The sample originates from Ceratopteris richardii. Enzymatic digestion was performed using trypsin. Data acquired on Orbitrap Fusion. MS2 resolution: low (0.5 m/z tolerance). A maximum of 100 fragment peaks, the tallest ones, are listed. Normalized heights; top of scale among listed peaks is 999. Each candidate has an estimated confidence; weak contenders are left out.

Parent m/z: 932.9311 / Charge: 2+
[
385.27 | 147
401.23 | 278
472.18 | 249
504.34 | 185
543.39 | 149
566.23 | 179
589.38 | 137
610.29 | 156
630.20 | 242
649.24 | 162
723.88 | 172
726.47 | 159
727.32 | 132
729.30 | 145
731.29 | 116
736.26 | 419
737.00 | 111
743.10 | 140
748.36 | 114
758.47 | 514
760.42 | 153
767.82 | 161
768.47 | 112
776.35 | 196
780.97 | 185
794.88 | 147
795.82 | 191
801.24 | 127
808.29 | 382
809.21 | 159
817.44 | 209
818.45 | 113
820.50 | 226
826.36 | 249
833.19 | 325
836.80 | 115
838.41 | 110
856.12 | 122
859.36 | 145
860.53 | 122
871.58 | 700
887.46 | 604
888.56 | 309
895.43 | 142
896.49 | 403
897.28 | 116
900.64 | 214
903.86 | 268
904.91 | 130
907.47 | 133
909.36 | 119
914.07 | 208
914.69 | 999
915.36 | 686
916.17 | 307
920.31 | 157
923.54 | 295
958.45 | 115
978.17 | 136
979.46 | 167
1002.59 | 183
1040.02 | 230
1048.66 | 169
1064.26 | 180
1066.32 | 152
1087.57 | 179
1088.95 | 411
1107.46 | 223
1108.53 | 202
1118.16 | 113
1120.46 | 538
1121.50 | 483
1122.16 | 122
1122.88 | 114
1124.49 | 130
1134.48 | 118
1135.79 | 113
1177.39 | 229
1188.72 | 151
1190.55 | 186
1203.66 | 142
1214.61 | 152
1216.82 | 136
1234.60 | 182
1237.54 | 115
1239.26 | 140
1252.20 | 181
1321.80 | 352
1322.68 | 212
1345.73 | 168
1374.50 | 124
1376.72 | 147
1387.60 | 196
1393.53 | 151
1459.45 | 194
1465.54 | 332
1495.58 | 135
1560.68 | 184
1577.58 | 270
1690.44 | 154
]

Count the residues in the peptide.
It has 16 residues.

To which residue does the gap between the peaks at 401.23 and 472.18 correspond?
Subtraction gives 70.95, which matches the residue mass of alanine (A) (71.04).

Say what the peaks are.
401.23 (y3), 472.18 (y4), 543.39 (y5), 758.47 (y7), 887.46 (y8), 958.45 (y9), 1087.57 (y10), 1345.73 (y12), 794.88 (y14++), 859.36 (y15++), 649.24 (b5), 1107.46 (b9), 1393.53 (b12), 1577.58 (b14), 1177.39 (b10-NH3), 888.56 (y8 M+1)

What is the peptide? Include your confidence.
FEQDEEEAESQAAILR - 99%

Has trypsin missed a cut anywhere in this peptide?
None were missed.

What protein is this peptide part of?
DUF1995 domain-containing protein (KP509_05G027900, A0A8T2US48), residues 70 to 85.

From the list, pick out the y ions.
y3, y4, y5, y7, y8, y9, y10, y12, y14 and y15.